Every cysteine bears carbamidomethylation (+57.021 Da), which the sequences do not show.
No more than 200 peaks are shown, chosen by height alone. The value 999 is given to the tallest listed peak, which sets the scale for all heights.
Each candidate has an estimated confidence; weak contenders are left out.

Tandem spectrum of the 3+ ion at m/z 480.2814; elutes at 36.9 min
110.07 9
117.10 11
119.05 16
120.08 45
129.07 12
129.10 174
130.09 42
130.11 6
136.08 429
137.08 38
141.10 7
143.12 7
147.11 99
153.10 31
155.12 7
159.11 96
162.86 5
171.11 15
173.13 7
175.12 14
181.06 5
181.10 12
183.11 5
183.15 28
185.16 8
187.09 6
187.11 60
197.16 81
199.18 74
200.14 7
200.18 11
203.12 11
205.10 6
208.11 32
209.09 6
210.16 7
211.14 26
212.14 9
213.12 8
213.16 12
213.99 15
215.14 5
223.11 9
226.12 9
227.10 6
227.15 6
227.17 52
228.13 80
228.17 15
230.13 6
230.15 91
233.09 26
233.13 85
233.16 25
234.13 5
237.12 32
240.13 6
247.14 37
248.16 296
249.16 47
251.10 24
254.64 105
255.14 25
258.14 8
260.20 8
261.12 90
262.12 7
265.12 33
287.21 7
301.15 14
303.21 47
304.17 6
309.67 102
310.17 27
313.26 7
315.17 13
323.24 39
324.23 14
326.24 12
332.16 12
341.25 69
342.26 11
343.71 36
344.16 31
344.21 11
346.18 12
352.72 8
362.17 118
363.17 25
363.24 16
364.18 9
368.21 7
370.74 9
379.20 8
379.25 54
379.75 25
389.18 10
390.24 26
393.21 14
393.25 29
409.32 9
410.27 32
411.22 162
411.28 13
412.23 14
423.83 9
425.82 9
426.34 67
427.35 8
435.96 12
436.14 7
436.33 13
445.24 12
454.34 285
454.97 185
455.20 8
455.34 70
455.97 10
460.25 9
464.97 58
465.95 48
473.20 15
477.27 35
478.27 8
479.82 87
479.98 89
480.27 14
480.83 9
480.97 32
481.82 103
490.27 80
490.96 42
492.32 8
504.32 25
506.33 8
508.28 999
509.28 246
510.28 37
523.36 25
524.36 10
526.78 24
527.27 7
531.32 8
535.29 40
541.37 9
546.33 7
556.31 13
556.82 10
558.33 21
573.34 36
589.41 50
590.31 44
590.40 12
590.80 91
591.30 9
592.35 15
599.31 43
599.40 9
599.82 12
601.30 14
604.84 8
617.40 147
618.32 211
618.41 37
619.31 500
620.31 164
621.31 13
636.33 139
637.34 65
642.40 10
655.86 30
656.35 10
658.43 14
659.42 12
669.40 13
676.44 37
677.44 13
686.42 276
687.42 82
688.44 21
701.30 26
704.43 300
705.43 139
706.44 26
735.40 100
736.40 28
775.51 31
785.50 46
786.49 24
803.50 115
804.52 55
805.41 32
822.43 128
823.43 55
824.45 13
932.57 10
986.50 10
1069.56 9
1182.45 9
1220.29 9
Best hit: KVLIYSVQPYTK
Probability correct: 0.99
Other possibilities: none
Mass error: -0.5 ppm
Intensity explained: 76%
From protein: Signal transducer and activator of transcription 2 (STAT2, P52630)
Observed mass: 1437.822 Da
Peaks accounted for: 508.28: y4, 619.31: y5-NH3, 136.08: imm. Y, 704.43: b6, 248.16: y2, 454.34: b4, 686.42: b6-H2O, 509.28: y4 13C, 618.32: y5-H2O, 129.10: y1-H2O, 620.31: y5-NH3 13C, 411.22: y3, 617.40: b5, 636.33: y5, 705.43: b6 13C, 822.43: y7, 362.17: internal PYT, 803.50: b7, 254.64: y4^2, 309.67: y5-H2O^2, 735.40: y6, 147.11: y1, 159.11: internal SV-CO, 230.15: y2-H2O, 261.12: internal PY, 233.13: internal PY-CO, 687.42: b6-H2O 13C, 228.13: internal VQ, 199.18: internal LI-CO, 455.34: b4 13C, 341.25: b3, 426.34: a4, 637.34: y5 13C, 187.11: internal SV, 823.43: y7 13C, 227.17: internal LI, 589.41: a5, 249.16: y2 13C, 785.50: b7-H2O, 130.09: y1-NH3, 323.24: b3-H2O, 137.08: imm. Y 13C, 510.28: y4 13C2, 676.44: a6, 618.41: b5 13C, 343.71: b6-H2O^2, 477.27: internal LIYS, 265.12: internal YT, 237.12: internal YT-CO, 805.41: y7-NH3, 344.16: internal PYT-H2O, 775.51: a7, 393.25: b7-H2O^2, 736.40: y6 13C, 310.17: y5-H2O^2 13C, 233.09: internal YS-H2O, 390.24: internal LIY, 706.44: b6 13C2, 211.14: b2-NH3, 363.17: internal PYT 13C, 255.14: y4^2 13C, 786.49: b7-H2O 13C, 251.10: internal YS, 228.17: b2, 393.21: y3-H2O, 412.23: y3 13C, 324.23: b3-NH3, 677.44: a6 13C, 315.17: internal SVQ, 436.33: b4-H2O, 346.18: internal IYS-H2O, 213.16: internal VL, 326.24: internal VLI, 344.21: b6-H2O^2 13C, 342.26: b3 13C, 200.18: a2, 364.18: internal IYS, 226.12: internal QP, 223.11: internal YS-CO, 427.35: a4 13C, 352.72: b6^2, 185.16: internal VL-CO, 478.27: internal LIYS 13C, 262.12: internal PY 13C, 313.26: a3, 210.16: b2-H2O, 200.14: internal VQ-CO, 368.21: y6^2, 130.11: y1-H2O 13C, 234.13: internal PY-CO 13C

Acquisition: The sample comes from Homo sapiens. Fragmentation technique: HCD.